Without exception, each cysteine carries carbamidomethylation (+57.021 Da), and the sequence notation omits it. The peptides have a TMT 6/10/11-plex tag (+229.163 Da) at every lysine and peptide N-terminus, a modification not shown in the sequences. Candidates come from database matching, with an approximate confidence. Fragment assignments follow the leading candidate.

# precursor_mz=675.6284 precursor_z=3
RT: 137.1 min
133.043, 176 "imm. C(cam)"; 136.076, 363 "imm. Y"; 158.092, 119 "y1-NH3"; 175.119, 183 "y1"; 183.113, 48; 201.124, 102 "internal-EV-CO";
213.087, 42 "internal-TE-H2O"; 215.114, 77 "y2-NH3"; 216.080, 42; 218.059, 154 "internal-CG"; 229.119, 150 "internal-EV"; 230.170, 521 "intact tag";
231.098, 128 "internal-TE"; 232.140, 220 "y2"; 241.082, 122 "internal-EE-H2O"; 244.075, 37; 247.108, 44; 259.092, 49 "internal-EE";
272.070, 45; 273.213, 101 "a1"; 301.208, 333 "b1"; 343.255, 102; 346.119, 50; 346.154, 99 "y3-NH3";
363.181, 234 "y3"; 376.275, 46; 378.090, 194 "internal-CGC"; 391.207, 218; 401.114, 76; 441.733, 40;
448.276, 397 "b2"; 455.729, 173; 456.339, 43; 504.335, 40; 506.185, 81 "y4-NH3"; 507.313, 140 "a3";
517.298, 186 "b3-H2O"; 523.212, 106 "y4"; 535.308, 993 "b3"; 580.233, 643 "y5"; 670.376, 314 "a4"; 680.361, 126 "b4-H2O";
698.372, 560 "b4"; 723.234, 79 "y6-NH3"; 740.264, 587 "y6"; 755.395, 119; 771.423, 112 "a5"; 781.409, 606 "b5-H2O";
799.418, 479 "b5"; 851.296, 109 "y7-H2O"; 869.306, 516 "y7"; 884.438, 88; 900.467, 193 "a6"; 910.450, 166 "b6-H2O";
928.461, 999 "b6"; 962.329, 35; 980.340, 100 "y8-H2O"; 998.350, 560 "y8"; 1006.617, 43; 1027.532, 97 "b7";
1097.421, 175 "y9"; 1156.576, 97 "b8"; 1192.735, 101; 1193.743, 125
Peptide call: AFSYTEVEECGCMGR (high, 99%)
Modifications: only the fixed ones
Precursor error: -0.3 ppm
Cleavages seen: 14 of 14
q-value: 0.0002
Species: Homo sapiens
Neutral mass: 2023.863 Da

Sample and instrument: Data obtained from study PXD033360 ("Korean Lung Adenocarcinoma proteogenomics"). The sample was sourced from Homo sapiens. The sample: material: lung tissue; clinical group: never-smoker lung adenocarcinoma without EGFR or ALK alteration; extract: tryptic peptides, high-pH reversed-phase fraction, global proteome; fraction: 4. The protein sample was treated with trypsin for digestion. Fragmentation by HCD; spectra measured on Q Exactive.